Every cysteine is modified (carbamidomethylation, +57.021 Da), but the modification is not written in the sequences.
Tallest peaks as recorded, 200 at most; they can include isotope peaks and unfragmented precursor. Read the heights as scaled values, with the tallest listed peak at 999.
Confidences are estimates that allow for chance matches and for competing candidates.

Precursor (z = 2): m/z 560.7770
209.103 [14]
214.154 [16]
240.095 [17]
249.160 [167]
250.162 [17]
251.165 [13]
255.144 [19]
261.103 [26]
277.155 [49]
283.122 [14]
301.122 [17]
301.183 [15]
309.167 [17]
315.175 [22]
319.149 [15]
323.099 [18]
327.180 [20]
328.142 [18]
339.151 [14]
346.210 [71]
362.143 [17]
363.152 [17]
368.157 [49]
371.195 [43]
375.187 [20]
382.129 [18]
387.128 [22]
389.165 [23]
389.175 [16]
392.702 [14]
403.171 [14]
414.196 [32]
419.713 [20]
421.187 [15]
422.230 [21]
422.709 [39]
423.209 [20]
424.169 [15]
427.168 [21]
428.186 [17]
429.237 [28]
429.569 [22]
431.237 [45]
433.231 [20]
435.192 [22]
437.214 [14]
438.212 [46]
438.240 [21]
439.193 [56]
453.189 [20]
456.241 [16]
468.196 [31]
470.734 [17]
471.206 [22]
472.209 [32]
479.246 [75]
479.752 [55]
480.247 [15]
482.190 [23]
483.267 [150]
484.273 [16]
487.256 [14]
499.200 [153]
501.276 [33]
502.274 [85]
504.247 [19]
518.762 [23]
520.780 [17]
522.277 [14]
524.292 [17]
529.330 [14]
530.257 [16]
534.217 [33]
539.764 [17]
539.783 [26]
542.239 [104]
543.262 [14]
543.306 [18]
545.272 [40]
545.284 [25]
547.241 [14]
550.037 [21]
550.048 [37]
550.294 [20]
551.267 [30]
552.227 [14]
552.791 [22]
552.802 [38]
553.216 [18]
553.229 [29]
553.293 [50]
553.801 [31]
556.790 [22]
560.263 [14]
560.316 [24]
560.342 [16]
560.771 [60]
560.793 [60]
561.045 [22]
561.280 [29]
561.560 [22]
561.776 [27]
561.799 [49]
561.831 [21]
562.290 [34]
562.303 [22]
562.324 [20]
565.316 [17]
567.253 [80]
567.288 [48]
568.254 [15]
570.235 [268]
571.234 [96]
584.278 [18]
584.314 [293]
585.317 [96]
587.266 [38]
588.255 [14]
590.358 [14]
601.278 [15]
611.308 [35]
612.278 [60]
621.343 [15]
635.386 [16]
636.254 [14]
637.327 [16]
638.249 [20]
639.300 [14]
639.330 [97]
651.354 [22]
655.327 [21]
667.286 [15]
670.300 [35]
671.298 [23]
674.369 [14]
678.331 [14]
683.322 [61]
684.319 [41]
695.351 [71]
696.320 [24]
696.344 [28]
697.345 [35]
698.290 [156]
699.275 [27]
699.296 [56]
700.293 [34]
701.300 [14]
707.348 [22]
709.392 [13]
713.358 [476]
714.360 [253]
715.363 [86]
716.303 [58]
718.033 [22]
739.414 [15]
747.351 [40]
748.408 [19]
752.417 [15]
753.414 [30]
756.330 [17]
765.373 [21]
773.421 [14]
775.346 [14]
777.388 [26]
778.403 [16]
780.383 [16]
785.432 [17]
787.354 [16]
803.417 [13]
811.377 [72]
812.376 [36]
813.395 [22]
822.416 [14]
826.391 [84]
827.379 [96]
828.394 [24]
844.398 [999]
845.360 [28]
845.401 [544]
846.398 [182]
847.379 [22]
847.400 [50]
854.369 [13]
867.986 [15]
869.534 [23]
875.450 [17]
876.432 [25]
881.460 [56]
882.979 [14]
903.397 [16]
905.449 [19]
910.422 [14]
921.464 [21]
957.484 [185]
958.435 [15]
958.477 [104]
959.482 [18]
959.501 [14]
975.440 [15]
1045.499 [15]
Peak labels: 346.210 (y3) | 483.267 (y4) | 584.314 (y5) | 713.358 (y6) | 844.398 (y7) | 422.709 (y7(2+)) | 957.484 (y8) | 479.246 (y8(2+)) | 277.155 (b2) | 775.346 (b6) | 567.288 (y5-NH3) | 695.351 (y6-H2O) | 696.344 (y6-NH3) | 826.391 (y7-H2O) | 827.379 (y7-NH3) | 414.196 (y7-NH3(2+)) | 470.734 (y8-NH3(2+)) | 249.160 (a2) | 747.351 (a6) | 209.103 (internal HA) | 368.157 (internal ETH) | 438.212 (internal THAQ) | 439.193 (internal ETHA) | 499.200 (internal METH) | 250.162 (a2+i) | 423.209 (y7(2+)+i) | 479.752 (y8(2+)+i) | 484.273 (y4+i) | 585.317 (y5+i) | 714.360 (y6+i) | 715.363 (y6+2i) | 845.401 (y7+i) | 846.398 (y7+2i) | 847.400 (y7+3i)
Shortlist:
1) YLMETHAQK: 99%
Modified residues: none
Precursor mass error: +1.0 ppm
Observed mass: 1119.539 Da
Residues the ladder does not order: A7-K9

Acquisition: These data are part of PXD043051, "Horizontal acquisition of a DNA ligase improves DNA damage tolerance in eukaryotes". Origin (species): Adineta vaga. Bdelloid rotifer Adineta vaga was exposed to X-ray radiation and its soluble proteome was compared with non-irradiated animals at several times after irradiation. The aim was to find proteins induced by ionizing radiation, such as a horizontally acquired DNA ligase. Sample conditions: material: whole animal soluble protein extract. The digesting enzyme was trypsin. Source instrument: timsTOF Pro.